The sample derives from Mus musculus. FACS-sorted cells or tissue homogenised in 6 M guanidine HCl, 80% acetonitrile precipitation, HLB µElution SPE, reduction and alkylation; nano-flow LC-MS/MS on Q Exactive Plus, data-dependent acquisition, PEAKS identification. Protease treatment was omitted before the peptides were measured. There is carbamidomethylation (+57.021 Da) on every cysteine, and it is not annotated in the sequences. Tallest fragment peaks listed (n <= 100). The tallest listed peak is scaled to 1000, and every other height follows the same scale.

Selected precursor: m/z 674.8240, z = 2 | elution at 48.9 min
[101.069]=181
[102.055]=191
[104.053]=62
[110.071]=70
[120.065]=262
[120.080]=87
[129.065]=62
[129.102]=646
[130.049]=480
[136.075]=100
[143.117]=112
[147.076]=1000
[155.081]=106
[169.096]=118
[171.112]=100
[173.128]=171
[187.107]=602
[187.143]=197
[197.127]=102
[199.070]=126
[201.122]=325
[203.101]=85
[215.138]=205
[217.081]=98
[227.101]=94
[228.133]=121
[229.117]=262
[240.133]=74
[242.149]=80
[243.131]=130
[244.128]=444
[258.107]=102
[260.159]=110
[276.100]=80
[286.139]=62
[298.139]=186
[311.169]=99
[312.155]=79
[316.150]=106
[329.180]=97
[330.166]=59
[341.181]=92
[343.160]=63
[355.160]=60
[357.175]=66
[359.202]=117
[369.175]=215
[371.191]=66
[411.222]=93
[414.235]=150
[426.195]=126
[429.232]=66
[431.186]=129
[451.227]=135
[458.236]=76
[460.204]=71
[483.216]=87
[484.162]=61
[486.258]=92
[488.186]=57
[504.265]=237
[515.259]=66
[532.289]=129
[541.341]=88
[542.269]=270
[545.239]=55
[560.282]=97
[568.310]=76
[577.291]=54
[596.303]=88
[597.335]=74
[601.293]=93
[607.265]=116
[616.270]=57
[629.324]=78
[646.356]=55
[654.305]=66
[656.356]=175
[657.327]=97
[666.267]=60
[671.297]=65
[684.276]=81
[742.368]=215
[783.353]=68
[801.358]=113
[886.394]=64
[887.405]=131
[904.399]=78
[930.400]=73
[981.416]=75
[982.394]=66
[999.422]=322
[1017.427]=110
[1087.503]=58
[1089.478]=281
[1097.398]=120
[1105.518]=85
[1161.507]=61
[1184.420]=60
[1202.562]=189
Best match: FKDSEPAEAGGIQ, 90%
Mods: none
Formula: C58H89N15O22
Share of listed intensity explained: 30%
Bond coverage: 4 of 12
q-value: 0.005
Protein: Sorting nexin-9 (Snx9, Q91VH2)
Taxon: Mus musculus
Order not fixed by the main ion series: F1-E5, P6-E8, A9-G11
Ions assigned:
* 147.076 = y1
* 130.049 = y1-NH3
* 1089.478 = b11
* 369.175 = int PAEA
* 742.368 = y8
* 102.055 = E immonium
* 1202.562 = b12
* 298.139 = int EPA
* 243.131 = y2-NH3
* 426.195 = int PAEAG
* 228.133 = int GGI
* 607.265 = b5
* 260.159 = y2
* 258.107 = int EAG
* 483.216 = int PAEAGG
* 120.080 = F immonium
* 242.149 = y2-H2O
* 904.399 = b8
* 460.204 = int KDSE
* 357.175 = y4-NH3
* 886.394 = b8-H2O
* 129.065 = y1-H2O
* 545.239 = b11++